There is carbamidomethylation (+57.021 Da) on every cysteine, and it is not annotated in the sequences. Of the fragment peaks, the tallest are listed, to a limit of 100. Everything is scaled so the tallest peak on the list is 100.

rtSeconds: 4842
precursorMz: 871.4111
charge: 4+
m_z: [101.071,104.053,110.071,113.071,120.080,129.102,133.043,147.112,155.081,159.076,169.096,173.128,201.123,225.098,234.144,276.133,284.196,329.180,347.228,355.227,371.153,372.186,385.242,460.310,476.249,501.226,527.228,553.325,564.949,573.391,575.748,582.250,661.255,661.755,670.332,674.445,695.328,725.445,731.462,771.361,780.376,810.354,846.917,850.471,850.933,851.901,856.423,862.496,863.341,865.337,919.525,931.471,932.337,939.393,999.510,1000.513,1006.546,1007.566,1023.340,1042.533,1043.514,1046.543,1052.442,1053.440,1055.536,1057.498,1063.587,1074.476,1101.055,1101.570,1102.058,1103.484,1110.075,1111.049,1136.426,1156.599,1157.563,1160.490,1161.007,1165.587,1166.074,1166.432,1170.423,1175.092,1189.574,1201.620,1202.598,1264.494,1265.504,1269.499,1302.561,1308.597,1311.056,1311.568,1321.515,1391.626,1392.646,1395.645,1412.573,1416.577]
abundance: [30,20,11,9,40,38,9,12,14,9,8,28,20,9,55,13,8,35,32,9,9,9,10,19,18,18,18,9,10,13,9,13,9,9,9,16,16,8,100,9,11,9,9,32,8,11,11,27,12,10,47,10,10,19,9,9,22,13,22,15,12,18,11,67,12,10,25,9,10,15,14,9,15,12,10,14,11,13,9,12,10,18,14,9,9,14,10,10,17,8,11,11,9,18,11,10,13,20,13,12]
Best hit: (carb)-KEAESCDCLQGFQLTHSLGGGTGSGMGTLLLSK (50%); or (carb)-KEAESCDCLQGFQLTHSLGGGTGSGMGTLLISK (50%)
Fragment ions, assuming the first: 101.071: imm(Q), 104.053: imm(M), 110.071: imm(H), 120.080: imm(F), 129.102: y1-H2O, 133.043: imm(C(cam)), 147.112: y1, 234.144: y2, 347.228: y3, 372.186: b3, 385.242: internal GTLL, 460.310: y4, 501.226: b4, 573.391: y5, 661.255: b11++, 661.755: b11++ isotope, 674.445: y6, 731.462: y7, 862.496: y8, 919.525: y9, 999.510: y21-NH3++, 1006.546: y10, 1023.340: b8, 1046.543: y11-NH3, 1063.587: y11, 1074.476: b18++, 1101.055: y23-H2O++, 1101.570: y23-NH3++, 1110.075: y23++, 1136.426: b9, 1165.587: y24-NH3++, 1264.494: b10, 1302.561: b25-NH3++, 1311.056: b25++, 1311.568: b25++ isotope, 1321.515: b11

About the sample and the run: The sample was prepared from Homo sapiens. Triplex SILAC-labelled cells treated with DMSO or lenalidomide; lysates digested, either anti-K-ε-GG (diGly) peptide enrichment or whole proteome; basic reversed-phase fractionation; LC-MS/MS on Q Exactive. Sample conditions: extract: whole proteome; method: triplex SILAC (light/medium/heavy), basic reversed-phase fractionation, Q Exactive; silac mix: light lenalidomide 1 uM, medium lenalidomide 10 uM, heavy DMSO; fraction: 20. Cleaved with trypsin. Fragmentation type: HCD.